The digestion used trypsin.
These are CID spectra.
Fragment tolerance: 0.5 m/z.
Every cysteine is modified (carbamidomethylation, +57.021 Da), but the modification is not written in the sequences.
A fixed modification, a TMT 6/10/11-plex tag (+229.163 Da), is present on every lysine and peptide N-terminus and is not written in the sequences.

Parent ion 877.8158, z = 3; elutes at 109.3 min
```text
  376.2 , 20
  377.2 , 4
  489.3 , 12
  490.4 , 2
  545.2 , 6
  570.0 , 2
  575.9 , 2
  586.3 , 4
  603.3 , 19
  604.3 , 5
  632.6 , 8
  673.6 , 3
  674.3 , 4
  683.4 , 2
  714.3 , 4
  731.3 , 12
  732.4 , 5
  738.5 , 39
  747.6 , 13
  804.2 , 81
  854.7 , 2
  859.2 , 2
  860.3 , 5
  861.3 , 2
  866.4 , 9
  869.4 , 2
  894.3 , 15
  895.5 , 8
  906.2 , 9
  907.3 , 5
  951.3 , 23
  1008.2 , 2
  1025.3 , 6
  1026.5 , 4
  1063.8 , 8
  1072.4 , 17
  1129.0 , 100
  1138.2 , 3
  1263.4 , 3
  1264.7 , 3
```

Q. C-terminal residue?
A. The residue is lysine (K).

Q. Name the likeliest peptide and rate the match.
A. LMAPYTPFLTELMYQNLK (99%)

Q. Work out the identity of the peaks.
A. 376.2 y1, 489.3 y2, 603.3 y3, 731.3 y4, 894.3 y5, 1025.3 y6, 545.2 b3, 906.2 b6, 1263.4 b9, 632.6 b9++, 747.6 b11++, 804.2 b12++, 869.4 b13++, 951.3 b14++, 1072.4 b16++, 1129.0 b17++, 586.3 y3-NH3, 714.3 y4-NH3, 738.5 b11-H2O++, 860.3 b13-H2O++, 377.2 y1 isotope, 490.4 y2 isotope, 604.3 y3 isotope, 732.4 y4 isotope, 907.3 b6 isotope

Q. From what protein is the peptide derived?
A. Isoleucine--tRNA ligase, cytoplasmic (Iars1, Q8BU30), residues 768 to 785.

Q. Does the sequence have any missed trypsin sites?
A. No site was missed.

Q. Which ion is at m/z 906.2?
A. At m/z 906.2: b6, corresponding to the first 6 residues (LMAPYT), charge 1+.

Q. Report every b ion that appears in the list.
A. b3, b6, b9, b11, b12, b13, b14, b16 and b17.